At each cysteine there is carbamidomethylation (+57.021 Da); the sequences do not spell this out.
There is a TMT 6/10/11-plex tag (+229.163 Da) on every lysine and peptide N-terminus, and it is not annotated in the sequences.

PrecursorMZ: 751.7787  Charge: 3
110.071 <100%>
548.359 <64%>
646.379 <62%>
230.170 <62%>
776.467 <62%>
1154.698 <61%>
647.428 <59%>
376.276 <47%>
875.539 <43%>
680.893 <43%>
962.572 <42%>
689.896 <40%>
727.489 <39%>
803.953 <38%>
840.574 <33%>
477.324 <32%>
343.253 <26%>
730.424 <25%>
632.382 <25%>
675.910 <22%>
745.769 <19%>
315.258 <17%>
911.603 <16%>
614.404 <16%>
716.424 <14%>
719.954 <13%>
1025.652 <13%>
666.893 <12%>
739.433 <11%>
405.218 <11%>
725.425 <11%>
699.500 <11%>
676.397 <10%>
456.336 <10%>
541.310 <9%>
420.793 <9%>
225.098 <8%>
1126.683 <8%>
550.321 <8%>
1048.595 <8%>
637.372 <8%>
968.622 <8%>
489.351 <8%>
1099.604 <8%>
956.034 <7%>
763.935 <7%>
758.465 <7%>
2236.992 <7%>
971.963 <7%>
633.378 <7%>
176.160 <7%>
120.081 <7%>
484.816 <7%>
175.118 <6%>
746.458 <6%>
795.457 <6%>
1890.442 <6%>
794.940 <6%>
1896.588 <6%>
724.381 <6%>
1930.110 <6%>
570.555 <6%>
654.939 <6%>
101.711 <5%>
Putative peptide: ILGTLLAGGEHSVEVATK
P(correct): 0.99
Molecular formula: C95[13C]8H175N23[15N]2O30; Mass error: -0.1 ppm; Cleavages seen: 16 of 17; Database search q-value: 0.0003; From protein: Aldo-keto reductase family 7 member A2 (AKR7A2, A0A8V0ZF25); Position in protein: 55-72; Measured neutral mass: 2252.314 Da
Peak labels: 110.071 imm(H); 225.098 int(HS); 230.170 cleaved tag; 315.258 a1; 343.253 b1; 376.276 y1; 456.336 b2; 477.324 y2; 541.310 y8-18(2+); 548.359 y3; 550.321 y8(2+); 614.404 b4; 637.372 b11-18(2+); 646.379 b11(2+); 647.428 y4; 680.893 b12-18(2+); 689.896 b12(2+); 727.489 b5; 730.424 b13-18(2+); 739.433 b13(2+); 745.769 precursor-18(3+); 758.465 y5-18; 776.467 y5; 794.940 b14-18(2+); 803.953 b14(2+); 840.574 b6; 875.539 y6; 911.603 b7; 956.034 y17(2+); 962.572 y7; 968.622 b8; 1025.652 b9; 1154.698 b10

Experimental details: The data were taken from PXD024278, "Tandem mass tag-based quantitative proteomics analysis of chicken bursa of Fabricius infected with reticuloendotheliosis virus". Taxon: Gallus gallus. Recorded for this sample: strain: specific-pathogen-free chicken; material: bursa of Fabricius; fraction: 8. The proteins underwent trypsin digestion. The mass spectrometer used was Q Exactive Plus, with HCD as the fragmentation method.